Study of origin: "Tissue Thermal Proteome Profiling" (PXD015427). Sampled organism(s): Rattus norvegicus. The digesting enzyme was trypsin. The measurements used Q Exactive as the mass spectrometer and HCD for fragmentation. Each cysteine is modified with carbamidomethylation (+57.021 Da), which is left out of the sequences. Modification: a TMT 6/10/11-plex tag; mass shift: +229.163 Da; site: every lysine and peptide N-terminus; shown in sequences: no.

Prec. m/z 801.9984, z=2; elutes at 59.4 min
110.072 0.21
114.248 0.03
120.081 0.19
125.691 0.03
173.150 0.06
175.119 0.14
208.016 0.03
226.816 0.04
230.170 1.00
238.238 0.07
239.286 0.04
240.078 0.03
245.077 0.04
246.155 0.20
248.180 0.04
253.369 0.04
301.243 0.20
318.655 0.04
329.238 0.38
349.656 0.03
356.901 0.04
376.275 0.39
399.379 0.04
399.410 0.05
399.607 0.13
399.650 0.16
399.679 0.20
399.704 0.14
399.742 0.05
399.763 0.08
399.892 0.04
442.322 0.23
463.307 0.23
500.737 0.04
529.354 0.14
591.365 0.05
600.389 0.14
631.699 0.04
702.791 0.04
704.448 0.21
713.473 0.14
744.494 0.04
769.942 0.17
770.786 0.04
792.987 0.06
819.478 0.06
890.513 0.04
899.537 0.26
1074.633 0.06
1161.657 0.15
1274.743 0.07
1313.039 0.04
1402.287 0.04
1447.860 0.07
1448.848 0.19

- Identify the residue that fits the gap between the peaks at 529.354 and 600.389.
  A difference of 71.035 is observed; it matches alanine (A), residue mass 71.037.

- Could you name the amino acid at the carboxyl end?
  Lysine, written K.

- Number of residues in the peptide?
  Its length is 11 residues.

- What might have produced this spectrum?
  #1 VISALADLQSK - 99%

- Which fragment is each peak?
  376.275 y1; 463.307 y2; 591.365 y3; 704.448 y4; 819.478 y5; 890.513 y6; 1074.633 y8; 1161.657 y9; 1274.743 y10; 329.238 b1; 442.322 b2; 529.354 b3; 600.389 b4; 713.473 b5; 899.537 b7; 301.243 a1; 792.987 prec-H2O++; 230.170 whole tag

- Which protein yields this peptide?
  Kinesin-like protein KIF1C (Kif1c, O35787), residues 280 to 290; number of other genes with the same peptide: 1.

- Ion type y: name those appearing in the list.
  y1, y2, y3, y4, y5, y6, y8, y9 and y10.

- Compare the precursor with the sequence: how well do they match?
  The expected m/z is 801.9952, making the error +4.0 ppm.